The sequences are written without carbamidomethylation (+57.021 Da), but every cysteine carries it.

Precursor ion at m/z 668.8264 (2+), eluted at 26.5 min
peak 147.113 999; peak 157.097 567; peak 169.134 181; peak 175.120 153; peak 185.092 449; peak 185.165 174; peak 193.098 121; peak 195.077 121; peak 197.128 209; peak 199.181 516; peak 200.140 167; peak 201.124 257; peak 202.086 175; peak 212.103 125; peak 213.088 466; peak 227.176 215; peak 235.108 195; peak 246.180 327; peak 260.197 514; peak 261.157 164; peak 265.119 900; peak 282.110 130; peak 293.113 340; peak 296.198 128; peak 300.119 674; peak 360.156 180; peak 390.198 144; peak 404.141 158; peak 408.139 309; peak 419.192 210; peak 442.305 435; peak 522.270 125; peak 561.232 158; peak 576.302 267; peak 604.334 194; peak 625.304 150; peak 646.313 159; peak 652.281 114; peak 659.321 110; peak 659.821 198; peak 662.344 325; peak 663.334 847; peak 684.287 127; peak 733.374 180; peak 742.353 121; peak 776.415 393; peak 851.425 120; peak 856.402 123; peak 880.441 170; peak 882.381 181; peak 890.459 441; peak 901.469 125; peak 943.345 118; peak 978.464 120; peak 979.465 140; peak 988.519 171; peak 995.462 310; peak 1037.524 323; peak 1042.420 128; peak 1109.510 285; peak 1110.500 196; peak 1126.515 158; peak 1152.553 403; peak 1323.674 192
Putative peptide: SPDFNISSNDLK
Probability: 99%
PTMs: none
Elemental formula: C57H89N15O22
Theoretical neutral mass: 1335.6307 Da
Order not shown by the fragments: S8-D10
Peak labels: 147.113 (y1) | 260.197 (y2) | 576.302 (y5) | 663.334 (y6) | 776.415 (y7) | 890.459 (y8) | 1037.524 (y9) | 1152.553 (y10) | 625.304 (y11++) | 185.092 (b2) | 300.119 (b3) | 561.232 (b5) | 282.110 (b3-H2O) | 157.097 (a2) | 659.821 (prec-H2O++) | 360.156 (int. PDF) | 404.141 (int. SSND)
Apparently also in the isolation window: NPMDFETIENK, 2+, precursor 669.31. Ions: 212.103 (b2) | 261.157 (y2) | 390.198 (y3) | 604.334 (y5) | 733.374 (y6) | 880.441 (y7) | 1126.515 (y9)

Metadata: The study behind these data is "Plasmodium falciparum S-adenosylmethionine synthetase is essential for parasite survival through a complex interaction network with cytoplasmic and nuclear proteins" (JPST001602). The digestion used trypsin. Ions fragmented via HCD.